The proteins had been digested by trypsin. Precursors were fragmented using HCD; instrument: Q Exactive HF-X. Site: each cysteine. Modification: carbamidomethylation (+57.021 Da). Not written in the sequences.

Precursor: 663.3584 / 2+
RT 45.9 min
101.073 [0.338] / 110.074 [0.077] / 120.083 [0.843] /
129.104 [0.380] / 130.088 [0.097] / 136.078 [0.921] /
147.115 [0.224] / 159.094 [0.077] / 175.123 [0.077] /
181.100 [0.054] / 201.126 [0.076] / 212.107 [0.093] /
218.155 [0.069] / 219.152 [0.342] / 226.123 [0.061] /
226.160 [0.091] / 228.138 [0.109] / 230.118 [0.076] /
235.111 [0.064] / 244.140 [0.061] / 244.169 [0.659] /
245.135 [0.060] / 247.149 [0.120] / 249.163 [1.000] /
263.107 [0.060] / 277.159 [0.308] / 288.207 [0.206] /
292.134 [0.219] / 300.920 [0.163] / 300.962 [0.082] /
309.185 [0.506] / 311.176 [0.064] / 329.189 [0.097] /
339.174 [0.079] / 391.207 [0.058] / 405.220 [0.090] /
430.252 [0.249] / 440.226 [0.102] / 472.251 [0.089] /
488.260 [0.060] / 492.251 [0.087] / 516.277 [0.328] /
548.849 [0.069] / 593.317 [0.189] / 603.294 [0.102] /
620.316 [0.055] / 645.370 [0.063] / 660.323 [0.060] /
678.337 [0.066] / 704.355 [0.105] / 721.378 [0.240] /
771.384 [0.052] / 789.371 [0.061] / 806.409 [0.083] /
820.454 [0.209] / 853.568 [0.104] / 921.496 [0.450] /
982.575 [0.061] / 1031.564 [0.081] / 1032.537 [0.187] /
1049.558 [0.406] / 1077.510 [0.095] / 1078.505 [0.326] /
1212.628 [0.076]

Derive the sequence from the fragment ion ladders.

Precursor m/z = 663.3584, charge = 2+, neutral mass = 1324.702 Da.

y ladder, read from the C-terminal end, beginning with water plus a proton (19.018):
y1 147.115: +128.097 = K
y2 244.169: +97.054 = P
y3 430.252: +186.083 = W
y4 593.317: +163.065 = Y
y5 721.378: +128.061 = Q
y6 820.454: +99.076 = V
y7 921.496: +101.042 = T
y8 1049.558: +128.062 = Q
y9 1212.628: +163.070 = Y
Going from the last y ion to the whole peptide (MH+): 113.08 = L/I

b series from the N-terminal end, starting value H+ (1.007):
b2 277.159: +276.152 = possibly L/I + Y (order not shown)
b3 405.220: +128.061 = Q

The matching sequence is LYQTVQYWPK, which has a calculated mass of 1324.682 Da. The steps do not tell L from I, so the letters chosen there are not shown by the ladders.

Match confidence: 0.99
Fragment assignments: {"147.115": "y(1)", "244.169": "y(2)", "430.252": "y(3)", "593.317": "y(4)", "721.378": "y(5)", "820.454": "y(6)", "921.496": "y(7)", "1049.558": "y(8)", "1212.628": "y(9)", "277.159": "b(2)", "405.220": "b(3)", "129.104": "y(1)-H2O", "130.088": "y(1)-NH3", "226.160": "y(2)-H2O", "704.355": "y(5)-NH3", "1032.537": "y(8)-NH3", "516.277": "y(8)-H2O 2+", "488.260": "b(4)-H2O", "249.163": "a(2)", "201.126": "internal-TV", "212.107": "internal-QT-H2O", "228.138": "internal-VQ", "230.118": "internal-QT", "292.134": "internal-YQ", "311.176": "internal-QTV-H2O", "329.189": "internal-QTV", "391.207": "internal-VQY", "492.251": "internal-YQTV", "101.073": "Imm-Q", "136.078": "Imm-Y", "159.094": "Imm-W"}